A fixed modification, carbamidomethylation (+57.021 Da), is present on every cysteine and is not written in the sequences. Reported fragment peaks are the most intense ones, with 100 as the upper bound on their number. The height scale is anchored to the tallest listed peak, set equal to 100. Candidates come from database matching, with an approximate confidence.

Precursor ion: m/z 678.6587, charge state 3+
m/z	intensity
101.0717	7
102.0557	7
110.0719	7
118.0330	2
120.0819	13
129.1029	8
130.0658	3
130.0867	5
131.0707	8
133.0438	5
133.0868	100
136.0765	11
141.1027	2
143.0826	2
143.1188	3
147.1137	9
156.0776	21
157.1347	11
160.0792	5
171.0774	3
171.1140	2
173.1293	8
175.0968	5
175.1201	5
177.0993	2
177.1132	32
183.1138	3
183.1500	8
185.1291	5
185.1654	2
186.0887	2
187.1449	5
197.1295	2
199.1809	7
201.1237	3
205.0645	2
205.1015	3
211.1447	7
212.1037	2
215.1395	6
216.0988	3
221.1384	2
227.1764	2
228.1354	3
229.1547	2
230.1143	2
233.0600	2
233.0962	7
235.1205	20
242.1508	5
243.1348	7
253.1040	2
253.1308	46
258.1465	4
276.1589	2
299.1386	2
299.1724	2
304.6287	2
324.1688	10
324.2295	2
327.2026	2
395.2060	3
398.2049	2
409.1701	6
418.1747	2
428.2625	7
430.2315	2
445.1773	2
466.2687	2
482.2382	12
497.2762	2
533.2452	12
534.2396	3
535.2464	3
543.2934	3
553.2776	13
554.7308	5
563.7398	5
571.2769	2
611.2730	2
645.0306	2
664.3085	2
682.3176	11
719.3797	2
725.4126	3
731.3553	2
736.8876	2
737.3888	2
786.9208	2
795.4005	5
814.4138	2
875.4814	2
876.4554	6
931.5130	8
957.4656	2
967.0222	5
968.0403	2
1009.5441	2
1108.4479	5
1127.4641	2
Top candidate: MTGGGFGGCTVTLLEASAAPH [99%]
Formula: C86H136N24O29S2
Calculated mass: 2032.9346 Da
Mass error: +9.6 ppm
Share of listed intensity explained: 32%
Observed mass: 2032.954 Da
Order not shown by the fragments: M1-T2, G3-V11, T12-L13
Identified fragments: 102.0557 [imm E], 110.0719 [imm H], 120.0819 [imm F], 133.0438 [imm C(cam)], 156.0776 [y1], 205.1015 [a2], 212.1037 [internal ASA-18], 216.0988 [internal TGG], 230.1143 [internal ASA], 233.0962 [b2], 235.1205 [y2-18], 253.1308 [y2], 324.1688 [y3], 395.2060 [y4], 398.2049 [y8(2+)], 418.1747 [internal GCTV], 482.2382 [y5], 553.2776 [y6], 664.3085 [y7-18], 682.3176 [y7], 795.4005 [y8], 1009.5441 [y10]

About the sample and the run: Organism of origin: Homo sapiens. Experimental condition: method: Q Exactive, LC-MS/MS. Fragmentation was carried out by HCD.